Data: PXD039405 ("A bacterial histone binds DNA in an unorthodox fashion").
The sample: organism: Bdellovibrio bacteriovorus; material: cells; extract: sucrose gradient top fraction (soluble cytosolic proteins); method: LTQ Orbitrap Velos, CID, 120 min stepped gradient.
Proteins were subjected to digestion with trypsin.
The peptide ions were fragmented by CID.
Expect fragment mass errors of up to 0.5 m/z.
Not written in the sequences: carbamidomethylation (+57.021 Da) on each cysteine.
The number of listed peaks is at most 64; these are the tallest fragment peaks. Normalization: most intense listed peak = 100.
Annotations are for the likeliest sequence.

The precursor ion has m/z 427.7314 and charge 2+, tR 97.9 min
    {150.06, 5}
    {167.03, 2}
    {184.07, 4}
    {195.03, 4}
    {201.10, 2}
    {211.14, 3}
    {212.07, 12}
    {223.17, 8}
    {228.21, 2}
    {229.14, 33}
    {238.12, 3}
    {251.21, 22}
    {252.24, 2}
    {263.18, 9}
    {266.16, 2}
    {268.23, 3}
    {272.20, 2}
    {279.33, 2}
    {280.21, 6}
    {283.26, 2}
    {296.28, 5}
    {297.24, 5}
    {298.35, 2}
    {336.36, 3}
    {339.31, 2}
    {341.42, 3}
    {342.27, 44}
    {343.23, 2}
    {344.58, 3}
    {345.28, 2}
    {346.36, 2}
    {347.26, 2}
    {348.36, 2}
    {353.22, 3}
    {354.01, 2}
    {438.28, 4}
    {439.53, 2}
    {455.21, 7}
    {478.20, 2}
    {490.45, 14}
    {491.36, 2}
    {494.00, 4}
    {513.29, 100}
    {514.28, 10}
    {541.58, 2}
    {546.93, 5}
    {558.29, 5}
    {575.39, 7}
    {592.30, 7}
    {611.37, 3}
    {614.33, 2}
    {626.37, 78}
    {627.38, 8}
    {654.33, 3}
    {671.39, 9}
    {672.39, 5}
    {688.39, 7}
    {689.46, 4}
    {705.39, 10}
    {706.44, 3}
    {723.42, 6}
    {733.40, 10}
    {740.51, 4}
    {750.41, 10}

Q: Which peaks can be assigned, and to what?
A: 513.29 y4, 626.37 y5, 342.27 b3, 229.14 b2, 212.07 b2-NH3, 705.39 b6, 514.28 y4+i, 263.18 y2, 627.38 y5+i, 455.21 b4, 592.30 b5, 688.39 b6-NH3, 575.39 b5-NH3, 723.42 y6-NH3, 150.06 y1, 740.51 y6, 438.28 b4-NH3, 706.44 b6+i, 211.14 b2-H2O, 201.10 a2

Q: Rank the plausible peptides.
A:
* NNLLHIM	99%

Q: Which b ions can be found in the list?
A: b2, b3, b4, b5 and b6.